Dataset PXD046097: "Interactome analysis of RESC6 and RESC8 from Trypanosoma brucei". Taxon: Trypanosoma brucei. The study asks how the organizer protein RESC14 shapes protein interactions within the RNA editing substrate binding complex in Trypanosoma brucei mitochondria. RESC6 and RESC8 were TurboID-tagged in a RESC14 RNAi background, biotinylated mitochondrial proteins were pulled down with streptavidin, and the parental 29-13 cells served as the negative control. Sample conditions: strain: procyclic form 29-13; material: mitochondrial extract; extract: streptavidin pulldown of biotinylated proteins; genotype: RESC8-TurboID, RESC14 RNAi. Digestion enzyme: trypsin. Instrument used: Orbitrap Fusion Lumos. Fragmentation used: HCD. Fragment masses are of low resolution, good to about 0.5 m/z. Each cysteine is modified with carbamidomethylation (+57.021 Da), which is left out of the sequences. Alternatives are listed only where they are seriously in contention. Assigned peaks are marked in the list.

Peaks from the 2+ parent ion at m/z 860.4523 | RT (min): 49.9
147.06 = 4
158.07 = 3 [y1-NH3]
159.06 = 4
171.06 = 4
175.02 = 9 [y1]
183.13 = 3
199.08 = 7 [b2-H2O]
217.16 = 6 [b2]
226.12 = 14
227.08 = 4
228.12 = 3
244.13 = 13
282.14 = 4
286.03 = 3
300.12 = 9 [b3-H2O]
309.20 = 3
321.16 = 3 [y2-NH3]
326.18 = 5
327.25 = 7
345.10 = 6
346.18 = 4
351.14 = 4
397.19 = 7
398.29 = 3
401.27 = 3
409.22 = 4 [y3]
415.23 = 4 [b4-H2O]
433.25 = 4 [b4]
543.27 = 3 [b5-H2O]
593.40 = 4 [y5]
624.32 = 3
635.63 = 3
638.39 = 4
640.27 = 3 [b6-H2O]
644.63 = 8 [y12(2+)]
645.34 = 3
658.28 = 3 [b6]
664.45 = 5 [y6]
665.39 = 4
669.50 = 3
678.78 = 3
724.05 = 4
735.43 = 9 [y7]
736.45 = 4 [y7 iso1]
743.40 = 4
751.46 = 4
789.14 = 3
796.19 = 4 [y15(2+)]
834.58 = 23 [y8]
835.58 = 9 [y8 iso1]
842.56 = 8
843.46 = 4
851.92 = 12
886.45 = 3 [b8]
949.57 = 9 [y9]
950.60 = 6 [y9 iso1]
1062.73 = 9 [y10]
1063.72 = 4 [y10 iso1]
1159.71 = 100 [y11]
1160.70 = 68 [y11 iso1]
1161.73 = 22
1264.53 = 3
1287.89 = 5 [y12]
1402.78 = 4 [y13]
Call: ESTDKPLDVAAAIAYR
Match confidence: high
Runners-up: none in contention
Modifications: none
Chemical formula: C75H122N20O26
Intensity explained: 64%
Observed mass: 1718.890 Da
Order taken from the database: A12-I13, A14-Y15